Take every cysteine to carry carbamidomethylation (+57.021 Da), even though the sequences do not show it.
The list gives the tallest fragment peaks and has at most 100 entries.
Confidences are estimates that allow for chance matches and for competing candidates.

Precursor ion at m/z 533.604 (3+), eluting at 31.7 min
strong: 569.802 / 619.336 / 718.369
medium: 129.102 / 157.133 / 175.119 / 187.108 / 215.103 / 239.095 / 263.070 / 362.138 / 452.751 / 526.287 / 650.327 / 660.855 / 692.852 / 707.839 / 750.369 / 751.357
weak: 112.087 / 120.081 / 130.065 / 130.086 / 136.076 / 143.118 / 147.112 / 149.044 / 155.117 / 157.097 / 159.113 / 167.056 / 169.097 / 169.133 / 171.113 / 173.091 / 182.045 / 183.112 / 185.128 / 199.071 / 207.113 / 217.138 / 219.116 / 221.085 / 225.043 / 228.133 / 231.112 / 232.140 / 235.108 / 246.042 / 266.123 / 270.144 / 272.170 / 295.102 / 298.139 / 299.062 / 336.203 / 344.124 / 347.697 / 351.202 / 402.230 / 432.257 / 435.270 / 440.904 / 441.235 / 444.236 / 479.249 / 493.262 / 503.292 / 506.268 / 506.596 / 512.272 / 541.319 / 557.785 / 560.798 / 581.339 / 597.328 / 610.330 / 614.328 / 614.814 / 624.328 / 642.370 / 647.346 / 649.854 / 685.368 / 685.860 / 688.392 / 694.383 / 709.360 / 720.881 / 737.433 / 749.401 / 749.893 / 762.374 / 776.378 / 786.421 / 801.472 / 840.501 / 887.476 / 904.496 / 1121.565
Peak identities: y1 +R 175.119; y8^2 402.230; y9 +T 904.496; y9^2 452.751; y10^2 +F 526.287; y11^2 +S 569.802; y12^2 +V 619.336; y13^2 +M(ox) 692.852; y14^2 +D 750.369; b2 +VD 215.103; b3 +M(ox) 362.138; y5-NH3 541.319; y6-NH3 642.370; y8-NH3 786.421; y9-NH3 887.476; y9-NH3^2 444.236; y11-NH3 1121.565; y11-H2O^2 560.798; y12-H2O^2 610.330; y13-CH4SO^2 660.855; y14-CH4SO^2 718.369; b3-CH4SO 298.139; b3-H2O 344.124; a2 187.108; prec-CH4SO^3 512.272; internal GI-CO 143.118; internal GI 171.113; internal SF-CO 207.113; internal GIG 228.133; internal SF 235.108; internal DM(ox) 263.070; imm(R-NH3) 112.087; imm(F) 120.081
Proposed peptide: VDM(ox)VSFTGSTGIGRR (prob. 0.99)
PTMs: oxidation on M3
Calculated monoisotopic mass: 1597.7882 Da
Intensity explained: 57%
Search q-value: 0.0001
Taxon: Frankia alni

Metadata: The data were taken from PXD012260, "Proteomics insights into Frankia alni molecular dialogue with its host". The sample material stems from Frankia alni ACN14a. Conditions of this sample: strain: ACN14a. enzyme=trypsin. The instrument used was Q Exactive.